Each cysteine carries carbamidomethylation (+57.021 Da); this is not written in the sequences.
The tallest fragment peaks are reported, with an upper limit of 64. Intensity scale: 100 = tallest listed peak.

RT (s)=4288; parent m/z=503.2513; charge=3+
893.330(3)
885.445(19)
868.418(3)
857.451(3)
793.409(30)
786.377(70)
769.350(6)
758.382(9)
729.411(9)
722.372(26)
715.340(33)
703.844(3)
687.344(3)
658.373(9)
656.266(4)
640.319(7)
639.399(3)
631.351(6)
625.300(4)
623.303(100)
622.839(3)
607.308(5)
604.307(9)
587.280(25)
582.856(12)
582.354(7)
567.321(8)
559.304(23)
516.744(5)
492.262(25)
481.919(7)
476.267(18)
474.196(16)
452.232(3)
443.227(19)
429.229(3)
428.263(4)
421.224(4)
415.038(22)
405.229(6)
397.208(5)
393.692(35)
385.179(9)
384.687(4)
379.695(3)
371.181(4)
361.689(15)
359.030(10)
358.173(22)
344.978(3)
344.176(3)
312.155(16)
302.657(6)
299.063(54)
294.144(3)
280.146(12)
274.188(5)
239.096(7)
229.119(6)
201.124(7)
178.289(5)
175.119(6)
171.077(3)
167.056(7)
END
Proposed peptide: SRDDLQAVM[+15.9949]AMVR (prob. 0.98)
Monoisotopic mass: 1506.7283 Da | Precursor error: +2.5 ppm | Share of listed intensity explained: 69% | Backbone bonds with an ion: 9 of 12 | Order not shown by the fragments: S1-D4
Annotated peaks: 175.119 y1; 201.124 DL-28 internal; 229.119 DL internal; 274.188 y2; 294.144 b5^2+; 312.155 y5^2+; 358.173 b6^2+; 361.689 y6^2+; 384.687 b7-18^2+; 385.179 b7-17^2+; 393.692 b7^2+; 397.208 y7^2+; 405.229 y3; 443.227 b8^2+; 474.196 b4; 476.267 y4; 481.919 p-64^3+; 516.744 b9^2+; 559.304 y5-64; 587.280 b5; 623.303 y5; 658.373 y6-64; 687.344 a6; 715.340 b6; 722.372 y6; 729.411 y7-64; 758.382 a7; 769.350 b7-17; 786.377 b7; 793.409 y7; 857.451 a8; 868.418 b8-17; 885.445 b8

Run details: The sample was taken from Escherichia coli. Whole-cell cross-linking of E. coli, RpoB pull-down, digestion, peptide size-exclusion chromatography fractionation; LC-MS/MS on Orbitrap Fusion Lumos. Conditions of this sample: fraction: peptide SEC fraction 11. Peptides were generated by digestion with trypsin. MS2 spectra: HCD, acquired on Orbitrap Fusion Lumos.